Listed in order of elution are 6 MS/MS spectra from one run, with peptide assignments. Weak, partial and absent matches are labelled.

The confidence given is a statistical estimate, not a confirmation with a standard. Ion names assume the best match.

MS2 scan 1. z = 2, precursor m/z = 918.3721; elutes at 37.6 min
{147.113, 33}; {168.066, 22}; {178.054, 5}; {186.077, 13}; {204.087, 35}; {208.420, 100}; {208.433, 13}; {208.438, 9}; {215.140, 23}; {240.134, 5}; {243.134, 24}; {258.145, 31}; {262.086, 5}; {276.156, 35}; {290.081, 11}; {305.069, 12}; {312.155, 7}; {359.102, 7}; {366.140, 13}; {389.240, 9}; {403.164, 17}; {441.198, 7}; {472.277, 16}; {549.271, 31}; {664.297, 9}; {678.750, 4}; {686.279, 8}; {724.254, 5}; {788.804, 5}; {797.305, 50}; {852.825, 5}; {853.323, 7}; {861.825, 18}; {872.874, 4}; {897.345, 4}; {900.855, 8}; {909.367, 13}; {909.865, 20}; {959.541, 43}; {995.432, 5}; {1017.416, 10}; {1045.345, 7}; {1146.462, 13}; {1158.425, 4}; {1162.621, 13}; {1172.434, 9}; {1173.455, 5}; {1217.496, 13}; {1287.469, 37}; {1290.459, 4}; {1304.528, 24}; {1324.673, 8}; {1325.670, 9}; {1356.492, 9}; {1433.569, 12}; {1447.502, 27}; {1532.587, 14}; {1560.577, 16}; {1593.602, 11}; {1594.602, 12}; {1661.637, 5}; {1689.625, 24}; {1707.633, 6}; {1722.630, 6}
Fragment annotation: 147.113 = y1; 215.140 = a2; 243.134 = b2; 258.145 = y2-H2O; 262.086 = int EC(cam)-CO; 276.156 = y2; 290.081 = int EC(cam); 389.240 = y3; 403.164 = b3; 549.271 = y4; 664.297 = y5; 797.305 = y13^2; 852.825 = y14-H2O^2; 853.323 = y14-H2O^2 iso1; 861.825 = y14^2; 909.367 = precursor-H2O^2; 909.865 = precursor-H2O^2 iso1; 1017.416 = y8; 1146.462 = y9; 1172.434 = b10; 1217.496 = y10; 1287.469 = b11; 1304.528 = y11; 1433.569 = y12; 1447.502 = b12; 1532.587 = a13; 1560.577 = b13; 1593.602 = y13; 1594.602 = y13 iso1; 1661.637 = a14; 1689.625 = b14; 1722.630 = y14
Likeliest peptide: IEC(cam)ESAETTEDC(cam)IEK, carrying a sodium ion in place of a proton (+21.982 Da) at an undetermined site (90%)
Precursor neutral mass: 1834.730 Da

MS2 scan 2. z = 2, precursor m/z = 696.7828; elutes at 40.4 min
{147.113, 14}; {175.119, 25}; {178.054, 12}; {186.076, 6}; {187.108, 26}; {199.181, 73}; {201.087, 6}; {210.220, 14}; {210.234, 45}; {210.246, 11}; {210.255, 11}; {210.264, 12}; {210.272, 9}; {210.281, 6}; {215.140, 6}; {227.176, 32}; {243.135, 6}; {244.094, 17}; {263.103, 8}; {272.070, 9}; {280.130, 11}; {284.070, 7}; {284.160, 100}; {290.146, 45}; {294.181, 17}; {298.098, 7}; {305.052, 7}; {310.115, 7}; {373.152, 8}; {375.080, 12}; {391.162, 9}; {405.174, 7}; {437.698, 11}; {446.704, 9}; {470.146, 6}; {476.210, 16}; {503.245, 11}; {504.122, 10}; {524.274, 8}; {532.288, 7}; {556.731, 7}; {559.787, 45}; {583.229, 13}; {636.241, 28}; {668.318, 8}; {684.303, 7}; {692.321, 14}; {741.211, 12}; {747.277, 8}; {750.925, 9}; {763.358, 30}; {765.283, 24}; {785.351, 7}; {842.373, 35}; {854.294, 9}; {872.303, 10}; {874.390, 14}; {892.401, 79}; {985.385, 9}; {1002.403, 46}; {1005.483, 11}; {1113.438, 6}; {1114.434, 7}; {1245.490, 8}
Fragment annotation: 147.113 = y1; 263.103 = b2; 294.181 = y2; 373.152 = b3-H2O; 391.162 = b3; 524.274 = y4; 556.731 = y9-H2O^2; 684.303 = y5; 785.351 = y6; 842.373 = y7; 985.385 = y8-NH3; 1002.403 = y8; 1113.438 = y9-NH3; 1114.434 = y9-NH3 iso1; 1245.490 = y10
Likeliest peptide: FN(deam)QC(cam)GTC(cam)TEFK (99%)
Modifications: deamidation on N2, carbamidomethylation on C4 and carbamidomethylation on C7; Molecular formula: C58H85N15O21S2; Explained intensity: 18%; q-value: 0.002; Precursor neutral mass: 1391.551 Da; Order not fixed by the main ion series: T8-E9

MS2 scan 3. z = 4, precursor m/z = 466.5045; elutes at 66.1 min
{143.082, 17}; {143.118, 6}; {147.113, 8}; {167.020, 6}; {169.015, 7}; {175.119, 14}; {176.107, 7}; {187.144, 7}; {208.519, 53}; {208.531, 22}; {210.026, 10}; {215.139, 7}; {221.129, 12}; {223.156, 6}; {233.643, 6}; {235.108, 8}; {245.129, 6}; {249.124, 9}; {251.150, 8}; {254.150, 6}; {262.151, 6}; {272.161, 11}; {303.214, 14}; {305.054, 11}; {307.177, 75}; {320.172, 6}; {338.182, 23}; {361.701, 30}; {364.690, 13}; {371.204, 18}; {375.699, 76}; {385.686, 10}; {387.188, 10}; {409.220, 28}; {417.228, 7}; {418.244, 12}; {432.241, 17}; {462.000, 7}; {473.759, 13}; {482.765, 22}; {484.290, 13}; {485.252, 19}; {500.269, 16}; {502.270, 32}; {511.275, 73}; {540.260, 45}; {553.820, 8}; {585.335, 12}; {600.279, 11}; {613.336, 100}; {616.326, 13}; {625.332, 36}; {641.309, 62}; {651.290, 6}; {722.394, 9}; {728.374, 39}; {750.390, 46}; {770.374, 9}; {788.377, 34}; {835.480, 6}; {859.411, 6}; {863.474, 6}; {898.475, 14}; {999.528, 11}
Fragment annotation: 147.113 = y1; 187.144 = int LT-CO; 215.139 = int LT; 223.156 = int HL-CO; 233.643 = y3^2; 251.150 = int HL; 254.150 = int LTG-H2O; 272.161 = int LTG; 303.214 = y2; 307.177 = y4^2; 320.172 = int YR; 364.690 = y5^2; 371.204 = b3; 375.699 = b6^2; 387.188 = int TGLD; 409.220 = int HLTG; 417.228 = b11^3; 432.241 = b7^2; 462.000 = precursor-NH3^4; 473.759 = b8-H2O^2; 482.765 = b8^2; 484.290 = b4; 500.269 = y8^2; 502.270 = b9-H2O^2; 511.275 = b9^2; 585.335 = a5; 613.336 = b5; 616.326 = b11-H2O^2; 625.332 = b11^2; 722.394 = a6; 728.374 = y5; 750.390 = b6; 835.480 = a7; 863.474 = b7; 898.475 = y7; 999.528 = y8
Likeliest peptide: VRDIEHLTGLDFYRK selected as M+1 (99%)
Modifications: none; Molecular formula: C84H132N24O24; Explained intensity: 63%; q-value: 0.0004; Precursor neutral mass: 1861.989 Da (M+1 peak); Order not fixed by the main ion series: V1-D3

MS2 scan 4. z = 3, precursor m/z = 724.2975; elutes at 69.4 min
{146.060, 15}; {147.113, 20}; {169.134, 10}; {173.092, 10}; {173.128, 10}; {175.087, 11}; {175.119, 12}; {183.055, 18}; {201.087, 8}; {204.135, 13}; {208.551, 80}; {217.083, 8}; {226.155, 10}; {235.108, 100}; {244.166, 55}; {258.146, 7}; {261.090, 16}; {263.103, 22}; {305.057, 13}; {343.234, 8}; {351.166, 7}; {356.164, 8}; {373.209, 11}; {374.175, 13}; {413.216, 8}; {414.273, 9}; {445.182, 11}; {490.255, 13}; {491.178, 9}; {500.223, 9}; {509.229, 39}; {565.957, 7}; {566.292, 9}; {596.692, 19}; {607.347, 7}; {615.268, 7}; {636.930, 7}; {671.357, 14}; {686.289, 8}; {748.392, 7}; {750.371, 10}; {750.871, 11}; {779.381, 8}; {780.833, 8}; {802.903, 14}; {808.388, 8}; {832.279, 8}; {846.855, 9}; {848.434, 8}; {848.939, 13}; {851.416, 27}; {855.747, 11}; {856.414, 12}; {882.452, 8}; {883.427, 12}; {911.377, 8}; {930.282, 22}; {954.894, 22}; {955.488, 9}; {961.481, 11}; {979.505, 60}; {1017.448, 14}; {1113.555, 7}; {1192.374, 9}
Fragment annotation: 147.113 = y1; 204.135 = y2; 235.108 = a2; 263.103 = b2; 414.273 = y4; 490.255 = y9^2; 615.268 = y11^2; 636.930 = y17^3; 671.357 = y6; 780.833 = y14-NH3^2; 846.855 = y15^2; 882.452 = y8; 911.377 = y16^2; 954.894 = y17^2; 979.505 = y9; 1192.374 = b10
Likeliest peptide: DFSEDQGYPDPPNPC(cam)PLGK and a calcium ion in place of two protons (+37.947 Da), position not fixed by the fragments (90%)
Precursor neutral mass: 2169.871 Da

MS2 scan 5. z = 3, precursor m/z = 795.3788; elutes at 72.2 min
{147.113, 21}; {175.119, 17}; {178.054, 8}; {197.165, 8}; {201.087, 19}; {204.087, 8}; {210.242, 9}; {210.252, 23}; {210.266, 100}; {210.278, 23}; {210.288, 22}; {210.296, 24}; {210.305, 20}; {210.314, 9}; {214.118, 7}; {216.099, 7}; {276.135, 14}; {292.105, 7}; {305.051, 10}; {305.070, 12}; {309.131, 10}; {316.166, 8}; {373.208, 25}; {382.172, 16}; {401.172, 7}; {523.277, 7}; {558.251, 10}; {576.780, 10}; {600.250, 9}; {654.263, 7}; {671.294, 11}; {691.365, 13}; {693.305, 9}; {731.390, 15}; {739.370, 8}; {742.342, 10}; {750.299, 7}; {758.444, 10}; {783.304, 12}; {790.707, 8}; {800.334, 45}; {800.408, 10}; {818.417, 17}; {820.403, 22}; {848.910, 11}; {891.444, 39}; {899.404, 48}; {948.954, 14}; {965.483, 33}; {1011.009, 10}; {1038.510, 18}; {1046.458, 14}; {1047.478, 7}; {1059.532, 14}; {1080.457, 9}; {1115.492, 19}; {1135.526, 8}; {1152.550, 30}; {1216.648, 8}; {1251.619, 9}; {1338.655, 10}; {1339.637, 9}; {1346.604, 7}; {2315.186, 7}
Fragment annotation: 147.113 = y1; 292.105 = b2-NH3; 309.131 = b2; 558.251 = b9-H2O^2; 576.780 = y10^2; 600.250 = b4; 654.263 = b5-NH3; 671.294 = b5; 691.365 = y6; 783.304 = b6-NH3; 800.334 = b6; 820.403 = y7; 848.910 = y15-NH3^2; 891.444 = y8; 899.404 = b7; 1038.510 = y9; 1046.458 = b8; 1115.492 = b9-H2O; 1135.526 = y10-NH3; 1152.550 = y10; 1251.619 = y11; 1338.655 = y12; 1346.604 = b11
Likeliest peptide: (cam)-NHYQAEVFSVNFAESEEAKK (70%)
Precursor neutral mass: 2383.115 Da

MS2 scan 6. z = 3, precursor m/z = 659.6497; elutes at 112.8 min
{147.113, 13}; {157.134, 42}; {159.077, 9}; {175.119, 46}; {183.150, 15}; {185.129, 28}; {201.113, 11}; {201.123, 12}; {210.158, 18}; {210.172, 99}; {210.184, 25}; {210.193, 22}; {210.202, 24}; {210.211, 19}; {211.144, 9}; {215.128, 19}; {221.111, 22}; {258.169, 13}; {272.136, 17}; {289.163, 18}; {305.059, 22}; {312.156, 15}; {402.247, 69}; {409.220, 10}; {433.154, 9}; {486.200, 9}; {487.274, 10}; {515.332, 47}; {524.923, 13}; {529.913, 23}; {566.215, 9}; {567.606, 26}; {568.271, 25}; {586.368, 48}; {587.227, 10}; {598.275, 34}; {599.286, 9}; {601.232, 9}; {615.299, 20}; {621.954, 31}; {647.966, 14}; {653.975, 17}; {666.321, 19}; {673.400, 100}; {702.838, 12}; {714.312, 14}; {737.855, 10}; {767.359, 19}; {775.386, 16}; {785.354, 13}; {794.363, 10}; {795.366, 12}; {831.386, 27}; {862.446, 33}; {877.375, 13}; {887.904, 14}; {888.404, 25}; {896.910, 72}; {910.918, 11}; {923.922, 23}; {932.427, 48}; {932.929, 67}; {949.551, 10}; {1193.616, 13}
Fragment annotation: 157.134 = a2; 175.119 = y1; 185.129 = b2; 409.220 = y3; 598.275 = y15^3; 621.954 = y16^3; 653.975 = precursor-NH3^3; 666.321 = y6; 767.359 = y13^2; 831.386 = y14^2; 862.446 = y8; 887.904 = y15-H2O^2; 888.404 = y15-NH3^2; 896.910 = y15^2; 923.922 = y16-NH3^2; 932.427 = y16^2; 932.929 = y16^2 iso1
Likeliest peptide: LAMQEFMILPVGAESFR with a calcium ion in place of two protons (+37.947 Da); the site is not settled (90%)
Precursor neutral mass: 1975.927 Da

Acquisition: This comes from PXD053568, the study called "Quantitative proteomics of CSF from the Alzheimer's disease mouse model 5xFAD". Species: Mus musculus. Recorded for this sample: material: cerebrospinal fluid. Protease used: trypsin. Data were collected with HCD fragmentation on Q Exactive HF.